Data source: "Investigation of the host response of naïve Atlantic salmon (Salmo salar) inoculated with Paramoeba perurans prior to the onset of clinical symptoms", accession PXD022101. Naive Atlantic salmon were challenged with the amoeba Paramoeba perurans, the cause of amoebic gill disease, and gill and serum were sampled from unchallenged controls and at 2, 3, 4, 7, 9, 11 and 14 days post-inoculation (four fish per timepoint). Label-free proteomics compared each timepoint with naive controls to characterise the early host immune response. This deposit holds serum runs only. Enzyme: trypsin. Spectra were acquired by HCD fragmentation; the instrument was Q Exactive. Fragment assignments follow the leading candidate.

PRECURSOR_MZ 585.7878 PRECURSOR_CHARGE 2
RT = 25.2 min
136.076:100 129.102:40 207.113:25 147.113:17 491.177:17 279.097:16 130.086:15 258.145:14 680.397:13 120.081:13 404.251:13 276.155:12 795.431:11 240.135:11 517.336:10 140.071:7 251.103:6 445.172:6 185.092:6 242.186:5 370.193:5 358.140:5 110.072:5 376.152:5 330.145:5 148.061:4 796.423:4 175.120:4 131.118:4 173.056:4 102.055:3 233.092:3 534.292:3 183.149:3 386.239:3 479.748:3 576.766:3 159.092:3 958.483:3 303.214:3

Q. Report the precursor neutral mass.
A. 1169.561 Da; that is (m/z − 1.00728) times 2.

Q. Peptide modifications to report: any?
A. The answer is yes: cyclisation to pyroglutamate on the N-terminus.

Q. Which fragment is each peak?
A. y1 147.113, y2 276.155, y3 404.251, y4 517.336, y5 680.397, y6 795.431, y7 958.483, y7^2 479.748, b3 376.152, b4 491.177, y1-H2O 129.102, y1-NH3 130.086, y2-H2O 258.145, y3-H2O 386.239, b3-H2O 358.140, a2 185.092, internal-LK 242.186, internal-YD-CO 251.103, internal-YD 279.097, internal-YLKE 534.292, E immonium 102.055, Y immonium 136.076

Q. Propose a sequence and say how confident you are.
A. (-17.03)-QTYDYLKEK
Probability correct: 99%

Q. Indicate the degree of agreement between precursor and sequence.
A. Since the calculated m/z is 585.7875, the error works out to +0.5 ppm.

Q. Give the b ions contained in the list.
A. b3 and b4.

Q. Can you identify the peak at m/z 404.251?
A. m/z 404.251 is labelled y3, which refers to the last 3 residues (KEK), charge 1+.